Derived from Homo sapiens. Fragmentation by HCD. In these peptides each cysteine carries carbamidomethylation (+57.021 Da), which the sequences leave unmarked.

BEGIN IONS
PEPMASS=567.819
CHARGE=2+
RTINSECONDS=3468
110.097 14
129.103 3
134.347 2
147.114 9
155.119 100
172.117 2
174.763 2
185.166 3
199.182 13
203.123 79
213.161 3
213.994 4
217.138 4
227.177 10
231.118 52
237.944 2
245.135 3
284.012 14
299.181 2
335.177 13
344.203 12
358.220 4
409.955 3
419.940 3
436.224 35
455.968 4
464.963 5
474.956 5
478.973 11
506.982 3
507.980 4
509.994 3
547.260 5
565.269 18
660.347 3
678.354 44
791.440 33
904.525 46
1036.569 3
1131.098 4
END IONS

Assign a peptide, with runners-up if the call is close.
VMLLLETGMK
Assignment confidence: 0.99

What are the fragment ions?
129.103 (y_1-H2O); 147.114 (y_1); 199.182 (int LL-CO); 203.123 (a_2); 217.138 (int ML-CO); 227.177 (int LL); 231.118 (b_2); 245.135 (int ML); 335.177 (y_3); 344.203 (b_3); 358.220 (int MLL); 436.224 (y_4); 547.260 (y_5-H2O); 565.269 (y_5); 660.347 (y_6-H2O); 678.354 (y_6); 791.440 (y_7); 904.525 (y_8)

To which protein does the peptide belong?
Rho GTPase-activating protein 17 (ARHGAP17, Q68EM7), residues 273 to 282.

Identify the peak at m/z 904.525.
The annotation at m/z 904.525 is y_8, which stands for the last 8 residues (LLLETGMK), charge 1+.